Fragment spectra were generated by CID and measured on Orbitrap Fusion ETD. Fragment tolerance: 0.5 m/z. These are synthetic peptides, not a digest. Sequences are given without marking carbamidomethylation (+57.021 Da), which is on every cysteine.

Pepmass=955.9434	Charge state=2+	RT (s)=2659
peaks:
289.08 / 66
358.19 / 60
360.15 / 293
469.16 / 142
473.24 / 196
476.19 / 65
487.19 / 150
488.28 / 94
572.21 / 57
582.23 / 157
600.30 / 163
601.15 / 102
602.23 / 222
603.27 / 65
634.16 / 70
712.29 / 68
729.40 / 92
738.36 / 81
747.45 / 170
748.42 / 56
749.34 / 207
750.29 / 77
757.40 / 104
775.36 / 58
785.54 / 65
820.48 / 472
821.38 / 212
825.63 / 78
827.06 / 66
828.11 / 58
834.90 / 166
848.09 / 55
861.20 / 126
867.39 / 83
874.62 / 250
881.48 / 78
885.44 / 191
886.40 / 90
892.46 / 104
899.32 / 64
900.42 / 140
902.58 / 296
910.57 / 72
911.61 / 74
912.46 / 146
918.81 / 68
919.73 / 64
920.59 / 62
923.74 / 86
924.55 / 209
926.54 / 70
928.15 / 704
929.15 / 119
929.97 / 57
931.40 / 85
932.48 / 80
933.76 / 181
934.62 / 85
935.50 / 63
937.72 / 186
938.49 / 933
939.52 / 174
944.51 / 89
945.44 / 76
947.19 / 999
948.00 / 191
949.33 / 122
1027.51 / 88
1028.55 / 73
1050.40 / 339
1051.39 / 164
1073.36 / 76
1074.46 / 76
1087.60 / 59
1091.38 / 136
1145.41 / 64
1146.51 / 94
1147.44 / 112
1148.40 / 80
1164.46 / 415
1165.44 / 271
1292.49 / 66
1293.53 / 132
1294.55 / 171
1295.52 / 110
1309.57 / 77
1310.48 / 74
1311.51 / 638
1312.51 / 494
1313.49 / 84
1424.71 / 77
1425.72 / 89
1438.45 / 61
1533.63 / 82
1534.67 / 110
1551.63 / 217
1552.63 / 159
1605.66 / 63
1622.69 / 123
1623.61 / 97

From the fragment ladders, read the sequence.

The 2+ precursor at m/z 955.9434 corresponds to a neutral mass of 1909.872 Da.

y series | from C-terminus | start H2O + H+ (19.018):
y2 289.08: +270.06 = a mass that would fit N + R
y3 360.15: +71.07 = A
y4 473.24: +113.09 = L/I
y5 602.23: +128.99 = E
y6 749.34: +147.11 = a mass that would fit F, or M(+15.99)
y7 820.48: +71.14 = A
y8 949.33: +128.85 = E
y9 1050.40: +101.07 = T
y10 1164.46: +114.06 = N
y11 1311.51: +147.05 = F
y12 1424.71: +113.20 = L/I
Beyond the last y ion, up to the whole peptide (MH+): 486.17 = a gap, not read here

b series from the N-terminal end, starting value H+ (1.007):
b(n) 358.19: +357.18 = a gap, not read here
b(n) 487.19: +129.00 = E
b(n) 600.30: +113.11 = L/I
b(n) 747.45: +147.15 = F
b(n) 861.20: +113.75 = N
b(n) 1091.38: +230.18 = a mass that would fit D + D, or E + T, or M + V
b(n) 1309.57: +218.19 = a mass that would fit A + F, or A + M(+15.99), or M + S
b(n) 1438.45: +128.88 = E
b(n) 1551.63: +113.18 = L/I
b(n) 1622.69: +71.06 = A
From the last b ion to the whole peptide (MH+ - H2O): 270.18 = a mass that would fit N + R

From these steps alone: [357.18 Da]ELFNTEA[147.11 Da]ELA[270.06 Da]. Leu and Ile weigh the same, so both are written L.

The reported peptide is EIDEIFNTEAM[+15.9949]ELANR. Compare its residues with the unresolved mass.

Gap 357.18 -> EID (357.154)
Gap 147.11 -> M[+15.9949] (147.035)
Gap 270.06 -> NR (270.144)
The whole peptide comes to 1909.873 Da, against 1909.872 measured.

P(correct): 0.99
Assigned peaks: 289.08 = y2, 360.15 = y3, 473.24 = y4, 602.23 = y5, 749.34 = y6, 820.48 = y7, 949.33 = y8, 1050.40 = y9, 1164.46 = y10, 1311.51 = y11, 1424.71 = y12, 834.90 = y14++, 358.19 = b3, 487.19 = b4, 600.30 = b5, 747.45 = b6, 861.20 = b7, 1091.38 = b9, 1309.57 = b11, 1438.45 = b12, 1551.63 = b13, 1622.69 = b14, 931.40 = y8-H2O, 1146.51 = y10-H2O, 1147.44 = y10-NH3, 1293.53 = y11-H2O, 1294.55 = y11-NH3, 469.16 = b4-H2O, 582.23 = b5-H2O, 1073.36 = b9-H2O, 1074.46 = b9-NH3, 1145.41 = b10-NH3, 1292.49 = b11-NH3, 1533.63 = b13-H2O, 1534.67 = b13-NH3, 1605.66 = b14-NH3, 572.21 = a5, 947.19 = p-H2O++, 603.27 = y5 isotope, 748.42 = b6 isotope, 750.29 = y6 isotope, 821.38 = y7 isotope, 1051.39 = y9 isotope, 1148.40 = y10-NH3 isotope, 1165.44 = y10 isotope, 1295.52 = y11-NH3 isotope, 1310.48 = b11 isotope, 1312.51 = y11 isotope, 1552.63 = b13 isotope, 1623.61 = b14 isotope